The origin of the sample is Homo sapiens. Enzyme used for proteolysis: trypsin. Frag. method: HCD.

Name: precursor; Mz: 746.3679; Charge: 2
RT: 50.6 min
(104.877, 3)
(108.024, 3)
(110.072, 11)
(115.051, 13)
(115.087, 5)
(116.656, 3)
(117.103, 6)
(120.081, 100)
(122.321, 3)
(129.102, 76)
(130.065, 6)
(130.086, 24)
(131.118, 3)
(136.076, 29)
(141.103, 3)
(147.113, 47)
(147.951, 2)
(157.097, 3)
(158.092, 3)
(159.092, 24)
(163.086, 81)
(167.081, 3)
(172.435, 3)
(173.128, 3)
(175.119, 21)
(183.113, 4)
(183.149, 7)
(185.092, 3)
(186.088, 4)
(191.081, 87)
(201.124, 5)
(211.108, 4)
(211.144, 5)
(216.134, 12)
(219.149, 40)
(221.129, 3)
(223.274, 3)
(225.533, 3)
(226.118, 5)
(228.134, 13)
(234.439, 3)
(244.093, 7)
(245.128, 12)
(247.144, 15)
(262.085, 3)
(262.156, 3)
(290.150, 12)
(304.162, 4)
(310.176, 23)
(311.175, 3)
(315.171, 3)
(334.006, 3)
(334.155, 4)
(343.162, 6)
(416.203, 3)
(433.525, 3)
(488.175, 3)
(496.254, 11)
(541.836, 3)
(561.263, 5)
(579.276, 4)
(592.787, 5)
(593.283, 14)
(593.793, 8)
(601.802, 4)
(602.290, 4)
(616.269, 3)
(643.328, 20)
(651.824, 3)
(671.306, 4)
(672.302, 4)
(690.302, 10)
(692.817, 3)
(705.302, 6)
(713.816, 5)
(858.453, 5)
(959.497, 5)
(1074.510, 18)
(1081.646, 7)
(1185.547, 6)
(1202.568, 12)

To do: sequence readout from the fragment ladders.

At charge 2+, a precursor m/z of 746.3679 gives a neutral mass of 1490.721 Da.

Start at 19.018 (water plus a proton) and follow the y series from the C-terminus:
y1 147.113: +128.095 = K
y2 310.176: +163.063 = Y
y3 496.254: +186.078 = W
y4 643.328: +147.074 = F
y6 858.453: +215.125 = a gap, perhaps K + S
y7 959.497: +101.044 = T
Taking the last y ion from MH+ leaves 532.23 = an unread stretch

b ladder from the N-terminus, baseline proton = 1.007:
b1 191.081: +190.074 = F with the terminal +43.01
b2 290.150: +99.069 = V

Joining the ladders at b 290.150 and y 959.497: 243.09 = a gap, perhaps D + Q, or E + N, or G + W

These singly charged ions give only part of the sequence: [Carbamyl]-FV(243.09 Da)T(215.125 Da)FWYK.

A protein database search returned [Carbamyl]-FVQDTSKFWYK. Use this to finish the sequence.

243.09 Da is QD, whose residues add up to 243.086.
215.125 Da is SK, whose residues add up to 215.127.
Peptide mass: 1490.719 Da (calculated).

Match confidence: almost certain, 99%
Peak identities: 120.081 (imm(F)), 191.081 (b1), 163.086 (a1), 129.102 (y1-H2O), 147.113 (y1), 136.076 (imm(Y)), 130.086 (y1-NH3), 159.092 (imm(W)), 310.176 (y2), 643.328 (y4), 593.283 (y9-NH3^2+), 228.134 (int(VQ)), 290.150 (b2), 216.134 (int(SK)), 496.254 (y3), 244.093 (int(QD)), 1185.547 (y9-NH3), 343.162 (int(VQD)), 959.497 (y7), 592.787 (y9-H2O^2+), 858.453 (y6), 601.802 (y9^2+), 334.155 (int(FW)), 262.156 (a2), 616.269 (b5-H2O), 416.203 (b7-H2O^2+)